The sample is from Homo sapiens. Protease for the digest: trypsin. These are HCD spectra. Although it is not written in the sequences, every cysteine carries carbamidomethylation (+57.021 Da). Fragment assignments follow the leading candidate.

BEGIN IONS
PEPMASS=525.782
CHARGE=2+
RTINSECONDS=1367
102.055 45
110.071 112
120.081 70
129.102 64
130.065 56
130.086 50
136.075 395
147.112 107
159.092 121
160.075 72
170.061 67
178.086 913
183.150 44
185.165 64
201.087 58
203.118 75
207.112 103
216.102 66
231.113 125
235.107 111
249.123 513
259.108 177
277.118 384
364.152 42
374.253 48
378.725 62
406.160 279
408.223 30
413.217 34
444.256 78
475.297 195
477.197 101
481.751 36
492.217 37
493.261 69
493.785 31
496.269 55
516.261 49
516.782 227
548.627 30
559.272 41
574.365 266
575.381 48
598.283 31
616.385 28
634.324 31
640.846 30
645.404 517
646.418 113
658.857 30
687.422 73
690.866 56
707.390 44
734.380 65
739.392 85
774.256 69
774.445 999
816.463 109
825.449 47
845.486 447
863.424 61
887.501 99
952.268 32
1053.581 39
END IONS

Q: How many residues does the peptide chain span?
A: 9 amino acid residues.

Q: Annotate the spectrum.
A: 147.112 (y1 +K) | 374.253 (y3 +RA) | 475.297 (y4 +T) | 574.365 (y5 +V) | 645.404 (y6 +A) | 774.445 (y7 +E) | 845.486 (y8 +A) | 277.118 (b2 +[Acetyl]-YA) | 406.160 (b3 +E) | 477.197 (b4 +A) | 129.102 (y1-H2O) | 130.086 (y1-NH3) | 378.725 (y7-H2O++) | 259.108 (b2-H2O) | 178.086 (a1) | 249.123 (a2) | 516.782 (precursor-H2O++) | 201.087 (int(AE)) | 102.055 (E immonium) | 136.075 (Y immonium)

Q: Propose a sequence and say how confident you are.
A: [Acetyl]-YAEAVTRAK
Reliability: 99%

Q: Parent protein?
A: Phosphoglycerate kinase 1 (PGK1, P00558), residues 324 to 332.